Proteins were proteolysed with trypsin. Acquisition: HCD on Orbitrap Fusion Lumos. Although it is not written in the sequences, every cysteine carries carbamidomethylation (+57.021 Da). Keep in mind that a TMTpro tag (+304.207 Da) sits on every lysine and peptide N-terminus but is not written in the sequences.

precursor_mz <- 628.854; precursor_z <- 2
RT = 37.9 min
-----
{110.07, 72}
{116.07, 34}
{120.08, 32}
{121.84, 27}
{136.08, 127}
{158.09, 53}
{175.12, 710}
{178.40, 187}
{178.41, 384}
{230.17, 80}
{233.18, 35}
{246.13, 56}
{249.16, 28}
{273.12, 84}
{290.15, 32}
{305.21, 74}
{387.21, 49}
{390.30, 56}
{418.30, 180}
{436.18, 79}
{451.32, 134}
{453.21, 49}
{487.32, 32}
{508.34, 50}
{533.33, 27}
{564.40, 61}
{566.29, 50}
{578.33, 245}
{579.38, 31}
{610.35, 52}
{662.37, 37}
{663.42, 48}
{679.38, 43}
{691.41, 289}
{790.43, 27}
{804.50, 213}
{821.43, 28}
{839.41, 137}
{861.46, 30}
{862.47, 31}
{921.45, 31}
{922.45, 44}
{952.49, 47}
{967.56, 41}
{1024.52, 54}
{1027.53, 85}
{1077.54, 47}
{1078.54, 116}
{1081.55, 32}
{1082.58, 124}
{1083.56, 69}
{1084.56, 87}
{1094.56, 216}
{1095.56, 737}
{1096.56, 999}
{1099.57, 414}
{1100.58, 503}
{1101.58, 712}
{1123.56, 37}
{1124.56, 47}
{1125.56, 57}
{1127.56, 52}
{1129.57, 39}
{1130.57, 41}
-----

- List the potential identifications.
  LCILYDR
Chance of being right: 0.99

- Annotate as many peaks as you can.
  136.08 (Imm-Y), 158.09 (y(1)-17), 175.12 (y(1)), 273.12 (y(2)-17), 290.15 (y(2)), 305.21 (intact tag), 387.21 (internal CIL), 390.30 (a(1)), 418.30 (b(1)), 436.18 (y(3)-17), 453.21 (y(3)), 566.29 (y(4)), 578.33 (b(2)), 663.42 (a(3)), 679.38 (y(5)), 691.41 (b(3)), 804.50 (b(4)), 839.41 (y(6)), 967.56 (b(5)), 1082.58 (b(6))